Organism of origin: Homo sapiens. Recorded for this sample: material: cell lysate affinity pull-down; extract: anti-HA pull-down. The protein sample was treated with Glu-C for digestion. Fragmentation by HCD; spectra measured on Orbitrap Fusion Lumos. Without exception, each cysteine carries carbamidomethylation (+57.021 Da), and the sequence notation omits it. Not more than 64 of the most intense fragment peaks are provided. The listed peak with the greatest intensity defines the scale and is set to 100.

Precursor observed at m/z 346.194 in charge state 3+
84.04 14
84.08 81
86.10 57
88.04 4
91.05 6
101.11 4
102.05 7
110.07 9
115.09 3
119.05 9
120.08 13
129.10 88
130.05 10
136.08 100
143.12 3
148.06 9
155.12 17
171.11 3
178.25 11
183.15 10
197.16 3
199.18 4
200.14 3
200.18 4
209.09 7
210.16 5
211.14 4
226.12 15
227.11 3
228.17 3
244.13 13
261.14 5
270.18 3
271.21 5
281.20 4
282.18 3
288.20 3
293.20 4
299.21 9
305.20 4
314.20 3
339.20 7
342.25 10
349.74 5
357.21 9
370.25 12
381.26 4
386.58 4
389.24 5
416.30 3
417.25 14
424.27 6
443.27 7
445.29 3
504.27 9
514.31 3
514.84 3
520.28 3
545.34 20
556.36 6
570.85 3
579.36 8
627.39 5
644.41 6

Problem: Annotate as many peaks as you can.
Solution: y1+ 148.06; y2+ 261.14; y3+ 389.24; y4+ 504.27; b2+ 228.17; b3+ 299.21; b4+ 370.25; y1-H2O+ 130.05; b2-H2O+ 210.16; b2-NH3+ 211.14; b3-H2O+ 281.20; b3-NH3+ 282.18; a1+ 101.11; a2+ 200.18; a3+ 271.21; a4+ 342.25; internal DKL 357.21; internal YDKL 520.28; imm(E-H2O) 84.04; imm(K-NH3) 84.08; imm(L/I) 86.10; imm(D) 88.04; imm(E) 102.05; imm(Y) 136.08

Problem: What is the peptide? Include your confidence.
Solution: KVAAYDKLE
Confidence: very high, 99%

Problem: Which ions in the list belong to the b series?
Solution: b2, b3 and b4.

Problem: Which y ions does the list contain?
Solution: y1, y2, y3 and y4.

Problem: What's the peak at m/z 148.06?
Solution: That's y1+ at m/z 148.06, in other words the last residue (E), charge 1+.